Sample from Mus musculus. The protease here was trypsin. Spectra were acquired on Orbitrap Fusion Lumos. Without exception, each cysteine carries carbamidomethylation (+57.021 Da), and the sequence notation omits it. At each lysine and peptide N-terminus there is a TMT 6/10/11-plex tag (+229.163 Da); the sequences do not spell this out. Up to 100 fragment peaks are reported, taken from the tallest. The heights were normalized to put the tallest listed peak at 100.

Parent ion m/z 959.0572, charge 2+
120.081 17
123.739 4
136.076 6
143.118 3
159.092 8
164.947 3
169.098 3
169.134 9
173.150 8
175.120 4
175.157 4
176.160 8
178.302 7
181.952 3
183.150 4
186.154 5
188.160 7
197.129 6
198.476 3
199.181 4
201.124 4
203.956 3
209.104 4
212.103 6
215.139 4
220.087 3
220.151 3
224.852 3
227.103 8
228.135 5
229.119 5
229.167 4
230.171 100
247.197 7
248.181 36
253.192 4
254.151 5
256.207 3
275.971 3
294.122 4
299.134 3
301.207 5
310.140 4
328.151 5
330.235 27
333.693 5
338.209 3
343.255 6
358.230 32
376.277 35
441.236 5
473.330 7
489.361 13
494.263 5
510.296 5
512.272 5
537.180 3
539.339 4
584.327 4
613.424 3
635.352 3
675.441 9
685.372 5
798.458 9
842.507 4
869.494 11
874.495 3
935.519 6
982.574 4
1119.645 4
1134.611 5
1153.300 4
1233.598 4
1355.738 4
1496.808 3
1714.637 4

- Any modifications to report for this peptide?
  None to report.

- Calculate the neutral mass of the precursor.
  1916.100 Da, from (m/z − 1.00728) × 2.

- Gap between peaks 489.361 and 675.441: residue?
  The observed gap, 186.080, agrees with the residue mass of tryptophan (W), 186.079.

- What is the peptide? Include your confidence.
  QPETLAIMEWLK
Match probability: 99%

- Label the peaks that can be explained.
  159.092 -> immonium W, 230.171 -> cleaved tag, 310.140 -> PET-H2O internal, 328.151 -> PET internal, 330.235 -> a1, 358.230 -> b1, 376.277 -> y1, 441.236 -> PETL internal, 489.361 -> y2, 512.272 -> PETLA internal, 584.327 -> b3, 675.441 -> y3, 685.372 -> b4, 798.458 -> b5, 869.494 -> b6, 935.519 -> y5, 982.574 -> b7, 1119.645 -> y7

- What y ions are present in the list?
  y1, y2, y3, y5 and y7.

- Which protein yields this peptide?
  Carboxypeptidase M (Cpm, Q80V42), residues 168 to 179.

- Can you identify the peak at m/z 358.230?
  m/z: 358.230 | Ion: b1 | Description: the first residue (Q), charge 1+

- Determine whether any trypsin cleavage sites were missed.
  Zero.